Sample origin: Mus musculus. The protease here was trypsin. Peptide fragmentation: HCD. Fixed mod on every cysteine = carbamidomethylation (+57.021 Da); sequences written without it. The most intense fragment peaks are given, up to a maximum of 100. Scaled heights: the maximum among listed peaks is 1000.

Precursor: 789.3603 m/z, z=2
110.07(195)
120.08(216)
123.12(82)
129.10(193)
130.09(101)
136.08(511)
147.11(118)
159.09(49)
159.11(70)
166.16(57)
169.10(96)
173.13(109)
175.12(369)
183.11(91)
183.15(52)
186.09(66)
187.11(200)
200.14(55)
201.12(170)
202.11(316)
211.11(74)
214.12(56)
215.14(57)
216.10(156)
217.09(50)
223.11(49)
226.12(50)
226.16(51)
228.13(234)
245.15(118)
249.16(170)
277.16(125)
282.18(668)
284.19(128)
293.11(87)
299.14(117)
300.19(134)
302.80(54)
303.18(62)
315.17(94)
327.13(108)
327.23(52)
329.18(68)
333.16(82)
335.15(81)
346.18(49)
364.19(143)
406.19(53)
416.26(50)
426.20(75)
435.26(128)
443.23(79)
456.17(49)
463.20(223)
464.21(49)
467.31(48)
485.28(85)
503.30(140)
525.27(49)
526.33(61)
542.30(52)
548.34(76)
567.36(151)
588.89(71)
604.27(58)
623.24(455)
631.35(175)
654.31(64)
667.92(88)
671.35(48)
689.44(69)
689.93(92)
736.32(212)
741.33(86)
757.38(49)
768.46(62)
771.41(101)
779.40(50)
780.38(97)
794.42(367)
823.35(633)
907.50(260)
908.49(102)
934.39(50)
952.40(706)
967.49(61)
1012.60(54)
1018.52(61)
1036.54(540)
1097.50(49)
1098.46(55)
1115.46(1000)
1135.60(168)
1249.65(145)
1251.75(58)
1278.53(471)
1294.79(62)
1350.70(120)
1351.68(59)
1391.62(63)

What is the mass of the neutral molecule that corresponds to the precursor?
A neutral mass of 1576.706 Da follows from (m/z − 1.00728) × 2.

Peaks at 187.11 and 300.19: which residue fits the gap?
Measured gap 113.08 versus residue mass 113.08: a match to leucine or isoleucine (L/I).

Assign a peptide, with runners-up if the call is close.
VSLYYESLCGACR (prob. 0.99)

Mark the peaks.
y1 (175.12), y2 (335.15), y3 (406.19), y5 (623.24), y6 (736.32), y7 (823.35), y8 (952.40), y9 (1115.46), y10 (1278.53), y11 (1391.62), b2 (187.11), b3 (300.19), y8-18 (934.39), b2-18 (169.10), b3-18 (282.18), b9-18 (1097.50), a2 (159.11), internal-SL-28 (173.13), internal-SL-18 (183.11), internal-SL (201.12), internal-LY-28 (249.16), internal-LY (277.16), internal-YE (293.11), internal-YY-28 (299.14), internal-YY (327.13), internal-SLY-18 (346.18), internal-SLY (364.19), internal-YYE (456.17), Y immonium (136.08)

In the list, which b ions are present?
b2 and b3.

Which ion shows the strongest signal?
The identity of the m/z 1115.46 peak is y9: the last 9 residues (YESLCGACR), charge 1+.